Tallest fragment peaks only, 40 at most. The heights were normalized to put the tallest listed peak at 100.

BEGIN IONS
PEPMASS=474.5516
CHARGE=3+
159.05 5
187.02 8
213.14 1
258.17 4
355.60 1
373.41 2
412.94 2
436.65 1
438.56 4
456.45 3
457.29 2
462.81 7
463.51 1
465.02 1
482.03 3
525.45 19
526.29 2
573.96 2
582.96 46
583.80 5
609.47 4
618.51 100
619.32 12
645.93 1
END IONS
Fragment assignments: 159.05 (a2), 187.02 (b2), 258.17 (b3), 373.41 (b4), 438.56 (y7^2), 482.03 (y8^2), 525.45 (y9^2), 582.96 (y10^2), 609.47 (y11-H2O^2), 618.51 (y11^2)
Peptide: DAADSSPQFGDRR
Estimated confidence: very likely, 90%
Modifications: none | Molecular formula: C57H88N20O23 | Intensity explained: 82% | Backbone bonds with an ion: 5 of 12 | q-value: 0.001 | Protein's organism: Synechocystis sp. | Stretches of unproven order: D1-A2, P7-R13

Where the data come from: Source organism: Synechocystis sp. PCC 6803. The protease here was trypsin. The mass spectrometer used for acquisition was LTQ Orbitrap Velos. Low-resolution MS/MS; allow 0.5 m/z on fragment masses.